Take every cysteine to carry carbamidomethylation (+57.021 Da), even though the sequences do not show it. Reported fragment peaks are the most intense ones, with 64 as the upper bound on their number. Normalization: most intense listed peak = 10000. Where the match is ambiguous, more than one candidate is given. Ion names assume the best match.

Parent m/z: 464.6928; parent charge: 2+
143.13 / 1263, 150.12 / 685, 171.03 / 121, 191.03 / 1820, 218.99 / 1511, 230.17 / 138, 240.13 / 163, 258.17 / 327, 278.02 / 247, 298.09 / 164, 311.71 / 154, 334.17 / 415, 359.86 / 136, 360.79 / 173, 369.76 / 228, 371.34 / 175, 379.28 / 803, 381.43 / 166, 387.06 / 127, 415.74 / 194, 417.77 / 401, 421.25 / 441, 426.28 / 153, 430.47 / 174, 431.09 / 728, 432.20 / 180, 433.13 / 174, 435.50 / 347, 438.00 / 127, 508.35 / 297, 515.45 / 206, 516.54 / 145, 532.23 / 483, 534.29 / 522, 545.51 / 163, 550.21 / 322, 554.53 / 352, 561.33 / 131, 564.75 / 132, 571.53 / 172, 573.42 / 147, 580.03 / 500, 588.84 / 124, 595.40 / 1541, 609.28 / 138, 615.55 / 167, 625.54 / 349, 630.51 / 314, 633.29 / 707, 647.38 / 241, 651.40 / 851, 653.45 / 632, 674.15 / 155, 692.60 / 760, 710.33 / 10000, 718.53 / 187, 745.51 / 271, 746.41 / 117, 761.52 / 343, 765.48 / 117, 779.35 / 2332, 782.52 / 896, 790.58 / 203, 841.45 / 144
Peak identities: 150.12 [y1 +M], 379.28 [y3 +TK], 508.35 [y4 +E], 595.40 [y5 +S], 710.33 [y6 +D], 218.99 [b2 +SM], 334.17 [b3 +D], 550.21 [b5 +SE], 651.40 [b6 +T], 779.35 [b7 +K], 532.23 [b5-18], 633.29 [b6-18], 191.03 [a2]
Best candidate: SMDSETKM, near certain, 99%
PTMs: none; Chemical formula: C35H61N9O16S2; Theoretical neutral mass: 927.3678 Da; Precursor error: +3.5 ppm; Protein: Excitatory amino acid transporter 1 (SLC1A3, P46411); Position in protein: 535-542; Taxon: Bos taurus; Observed mass: 927.371 Da; Order not shown by the fragments: S1-M2

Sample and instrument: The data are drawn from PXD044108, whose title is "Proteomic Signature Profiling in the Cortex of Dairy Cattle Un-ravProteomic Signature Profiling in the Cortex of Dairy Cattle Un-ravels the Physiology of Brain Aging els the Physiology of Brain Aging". Species of origin: Bos taurus. Sample details: material: brain cortex; health: healthy; treatment: adult (7-12 years). Protease: trypsin. Instrument: LTQ Orbitrap (fragmentation by CID). Low-resolution MS/MS; allow 0.5 m/z on fragment masses.